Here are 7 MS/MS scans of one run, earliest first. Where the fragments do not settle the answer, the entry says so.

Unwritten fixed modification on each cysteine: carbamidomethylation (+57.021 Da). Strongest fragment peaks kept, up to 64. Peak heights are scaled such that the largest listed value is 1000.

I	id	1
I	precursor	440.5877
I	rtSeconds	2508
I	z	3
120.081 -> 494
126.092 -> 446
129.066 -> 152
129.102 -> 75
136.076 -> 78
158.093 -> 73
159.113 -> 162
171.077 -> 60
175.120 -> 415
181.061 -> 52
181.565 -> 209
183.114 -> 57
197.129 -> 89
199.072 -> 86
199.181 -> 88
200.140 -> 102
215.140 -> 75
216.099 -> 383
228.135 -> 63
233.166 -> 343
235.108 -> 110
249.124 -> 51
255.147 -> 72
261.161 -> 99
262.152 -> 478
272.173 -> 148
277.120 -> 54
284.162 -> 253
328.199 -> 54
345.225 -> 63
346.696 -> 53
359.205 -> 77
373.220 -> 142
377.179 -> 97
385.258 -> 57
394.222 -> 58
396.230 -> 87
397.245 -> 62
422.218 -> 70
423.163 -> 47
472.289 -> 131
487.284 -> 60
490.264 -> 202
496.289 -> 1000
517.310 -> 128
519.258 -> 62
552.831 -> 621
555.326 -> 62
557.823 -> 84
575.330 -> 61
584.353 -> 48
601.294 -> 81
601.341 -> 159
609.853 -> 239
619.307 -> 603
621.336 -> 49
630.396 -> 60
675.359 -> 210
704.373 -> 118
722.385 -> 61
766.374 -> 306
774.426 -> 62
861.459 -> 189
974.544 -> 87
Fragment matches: 175.120 is y1, 373.220 is y3, 346.696 is y5++, 396.230 is y6++, 496.289 is y8++, 552.831 is y9++, 609.853 is y10++, 216.099 is b2, 158.093 is y1-NH3, 675.359 is y5-NH3, 774.426 is y6-NH3, 861.459 is y7-NH3, 974.544 is y8-NH3, 487.284 is y8-H2O++, 601.341 is y10-NH3++, 199.072 is b2-NH3, 136.076 is imm Y
Peptide: TNILSVYRPTR (confidence 0.98)
Modified residues: none
Formula: C58H98N18O17
Neutral mass: 1318.741 Da

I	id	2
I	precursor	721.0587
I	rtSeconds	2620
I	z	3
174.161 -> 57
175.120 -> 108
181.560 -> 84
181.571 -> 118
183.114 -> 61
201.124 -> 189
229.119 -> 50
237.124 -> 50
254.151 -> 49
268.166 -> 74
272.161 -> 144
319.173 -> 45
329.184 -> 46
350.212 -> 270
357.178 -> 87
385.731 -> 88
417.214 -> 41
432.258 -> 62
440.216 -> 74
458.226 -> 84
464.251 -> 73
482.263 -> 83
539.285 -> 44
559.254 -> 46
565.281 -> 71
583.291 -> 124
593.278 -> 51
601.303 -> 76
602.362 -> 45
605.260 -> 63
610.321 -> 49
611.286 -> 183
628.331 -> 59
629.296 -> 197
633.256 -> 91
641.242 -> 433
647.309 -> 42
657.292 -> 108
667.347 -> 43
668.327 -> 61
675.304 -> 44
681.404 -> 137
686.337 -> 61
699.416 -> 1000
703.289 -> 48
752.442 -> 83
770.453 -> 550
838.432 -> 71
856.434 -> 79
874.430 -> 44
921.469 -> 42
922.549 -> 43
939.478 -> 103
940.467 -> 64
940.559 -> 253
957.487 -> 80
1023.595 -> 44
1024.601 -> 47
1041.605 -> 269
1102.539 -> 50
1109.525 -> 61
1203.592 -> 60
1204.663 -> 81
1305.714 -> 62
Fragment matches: no ion series assigned
Peptide: unassigned
Neutral mass: 2160.154 Da

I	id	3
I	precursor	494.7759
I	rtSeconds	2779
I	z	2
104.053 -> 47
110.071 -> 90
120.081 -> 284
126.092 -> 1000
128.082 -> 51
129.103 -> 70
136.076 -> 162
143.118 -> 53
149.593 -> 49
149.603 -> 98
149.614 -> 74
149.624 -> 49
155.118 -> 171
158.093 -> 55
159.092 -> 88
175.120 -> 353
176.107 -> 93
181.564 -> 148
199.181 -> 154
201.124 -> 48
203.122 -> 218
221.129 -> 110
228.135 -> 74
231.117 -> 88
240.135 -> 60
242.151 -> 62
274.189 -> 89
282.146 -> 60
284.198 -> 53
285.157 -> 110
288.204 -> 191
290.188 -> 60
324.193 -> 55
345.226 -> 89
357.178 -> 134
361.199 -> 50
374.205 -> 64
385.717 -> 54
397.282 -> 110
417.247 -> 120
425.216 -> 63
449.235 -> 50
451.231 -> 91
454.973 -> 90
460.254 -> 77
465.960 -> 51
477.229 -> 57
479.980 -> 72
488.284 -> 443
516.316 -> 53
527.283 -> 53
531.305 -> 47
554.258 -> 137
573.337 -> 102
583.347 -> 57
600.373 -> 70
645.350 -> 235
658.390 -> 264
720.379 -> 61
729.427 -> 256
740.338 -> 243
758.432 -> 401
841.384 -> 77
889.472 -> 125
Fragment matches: 175.120 is y1, 361.199 is y2, 531.305 is y3, 645.350 is y4, 758.432 is y5, 889.472 is y6, 231.117 is b2, 158.093 is y1-NH3, 203.122 is a2, 104.053 is imm M, 126.092 is imm K(ac)-NH3, 143.118 is imm K(ac), 159.092 is imm W
Peptide: VMLNK[+42.0106]WR (confidence 0.95)
Modified residues: acetylation on K5
Formula: C45H73N13O10S
Neutral mass: 987.537 Da
Likely interfering peptide: FTWESYR/2 at m/z 494.73, with 425.216 is y3, 554.258 is y4, 740.338 is y5, 841.384 is y6

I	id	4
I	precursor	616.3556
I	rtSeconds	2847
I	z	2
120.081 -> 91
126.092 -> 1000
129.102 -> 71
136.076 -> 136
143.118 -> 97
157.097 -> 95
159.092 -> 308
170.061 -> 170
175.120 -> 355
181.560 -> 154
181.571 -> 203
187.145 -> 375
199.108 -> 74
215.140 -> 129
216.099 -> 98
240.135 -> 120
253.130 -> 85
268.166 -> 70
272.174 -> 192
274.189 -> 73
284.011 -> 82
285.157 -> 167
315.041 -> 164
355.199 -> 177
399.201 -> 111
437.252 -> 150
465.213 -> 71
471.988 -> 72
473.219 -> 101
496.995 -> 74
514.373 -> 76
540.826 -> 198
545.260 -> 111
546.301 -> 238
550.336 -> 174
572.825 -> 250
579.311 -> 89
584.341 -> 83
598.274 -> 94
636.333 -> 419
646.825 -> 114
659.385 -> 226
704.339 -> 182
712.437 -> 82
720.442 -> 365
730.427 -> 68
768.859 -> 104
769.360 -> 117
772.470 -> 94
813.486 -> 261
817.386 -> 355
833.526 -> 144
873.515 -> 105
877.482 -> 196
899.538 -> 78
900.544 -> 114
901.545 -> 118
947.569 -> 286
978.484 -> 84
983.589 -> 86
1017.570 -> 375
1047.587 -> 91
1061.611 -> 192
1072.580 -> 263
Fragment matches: 175.120 is y1, 546.301 is y5, 659.385 is y6, 772.470 is y7, 873.515 is y8, 1017.570 is y10, 215.140 is b2, 187.145 is a2, 126.092 is imm K(ac)-NH3, 143.118 is imm K(ac)
Peptide: TLGSTILGK[+42.0106]SGR (confidence 0.85)
Modified residues: acetylation on K9
Formula: C52H94N16O18
Neutral mass: 1230.697 Da

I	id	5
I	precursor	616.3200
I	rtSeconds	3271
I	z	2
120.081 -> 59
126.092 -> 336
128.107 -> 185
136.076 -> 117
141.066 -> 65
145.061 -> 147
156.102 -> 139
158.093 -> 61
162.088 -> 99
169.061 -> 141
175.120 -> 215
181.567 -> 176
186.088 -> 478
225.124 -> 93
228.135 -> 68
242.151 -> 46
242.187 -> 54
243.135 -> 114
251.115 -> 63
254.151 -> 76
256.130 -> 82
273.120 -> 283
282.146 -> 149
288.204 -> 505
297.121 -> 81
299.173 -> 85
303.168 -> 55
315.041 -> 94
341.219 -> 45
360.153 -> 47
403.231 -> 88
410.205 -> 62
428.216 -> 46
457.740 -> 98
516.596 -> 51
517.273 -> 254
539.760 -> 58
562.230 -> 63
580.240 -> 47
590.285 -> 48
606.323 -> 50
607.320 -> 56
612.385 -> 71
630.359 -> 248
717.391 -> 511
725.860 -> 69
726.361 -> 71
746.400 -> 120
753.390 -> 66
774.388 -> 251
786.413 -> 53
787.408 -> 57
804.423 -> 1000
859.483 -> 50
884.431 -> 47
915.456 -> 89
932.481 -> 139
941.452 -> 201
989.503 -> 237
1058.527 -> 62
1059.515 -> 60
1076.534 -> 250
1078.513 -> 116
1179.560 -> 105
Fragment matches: no ion series assigned
Peptide: unknown
Neutral mass: 1230.625 Da

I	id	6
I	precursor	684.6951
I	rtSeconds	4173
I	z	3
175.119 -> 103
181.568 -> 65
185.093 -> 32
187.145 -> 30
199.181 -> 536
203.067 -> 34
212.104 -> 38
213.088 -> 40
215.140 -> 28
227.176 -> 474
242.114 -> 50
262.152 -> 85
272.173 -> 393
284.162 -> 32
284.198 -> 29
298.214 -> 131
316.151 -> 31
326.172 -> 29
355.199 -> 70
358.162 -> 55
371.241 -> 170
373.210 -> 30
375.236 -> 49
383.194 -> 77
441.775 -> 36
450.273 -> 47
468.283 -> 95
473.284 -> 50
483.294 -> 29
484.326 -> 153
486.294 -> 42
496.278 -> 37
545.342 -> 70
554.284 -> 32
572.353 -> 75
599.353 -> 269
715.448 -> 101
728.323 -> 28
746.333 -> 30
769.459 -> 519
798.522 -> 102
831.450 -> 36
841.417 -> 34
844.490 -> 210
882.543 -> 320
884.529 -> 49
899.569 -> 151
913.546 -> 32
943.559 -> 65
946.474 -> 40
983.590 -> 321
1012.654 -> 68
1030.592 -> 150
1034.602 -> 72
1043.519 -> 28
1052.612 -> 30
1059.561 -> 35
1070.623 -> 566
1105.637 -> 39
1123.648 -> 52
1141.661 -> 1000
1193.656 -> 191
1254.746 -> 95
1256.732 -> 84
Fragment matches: no ion series assigned
Peptide: not identified
Neutral mass: 2051.063 Da

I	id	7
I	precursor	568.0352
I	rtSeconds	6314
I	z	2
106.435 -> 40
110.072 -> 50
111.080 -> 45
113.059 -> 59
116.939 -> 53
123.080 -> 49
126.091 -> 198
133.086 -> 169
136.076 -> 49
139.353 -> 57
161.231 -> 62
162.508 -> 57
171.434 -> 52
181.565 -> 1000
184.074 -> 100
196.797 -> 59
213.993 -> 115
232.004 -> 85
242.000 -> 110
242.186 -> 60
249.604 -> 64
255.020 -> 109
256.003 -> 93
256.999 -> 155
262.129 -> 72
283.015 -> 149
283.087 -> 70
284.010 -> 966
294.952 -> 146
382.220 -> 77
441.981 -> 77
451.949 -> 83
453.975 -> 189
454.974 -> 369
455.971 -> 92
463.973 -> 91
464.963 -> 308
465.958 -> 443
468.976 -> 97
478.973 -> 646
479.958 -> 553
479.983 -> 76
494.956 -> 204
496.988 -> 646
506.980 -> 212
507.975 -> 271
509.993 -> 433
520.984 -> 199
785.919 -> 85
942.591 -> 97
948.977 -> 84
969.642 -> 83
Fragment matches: no ion series assigned
Peptide: unidentified
Neutral mass: 1134.056 Da

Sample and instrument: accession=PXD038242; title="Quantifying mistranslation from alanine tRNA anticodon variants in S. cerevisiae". Taxon: Saccharomyces cerevisiae. Bead-beating lysis, reduction/alkylation, LysC digestion (or Sulfo-NHS acetylation plus trypsin for Lys variants), C18 stage-tip desalting; C18 nanoLC 95-min gradient, Orbitrap Eclipse data-dependent HCD MS/MS. Sample conditions: material: cells; medium: medium lacking leucine and uracil. Proteins were cut into peptides with trypsin. Mass spectrometer: Orbitrap Eclipse. Fragmentation method: HCD.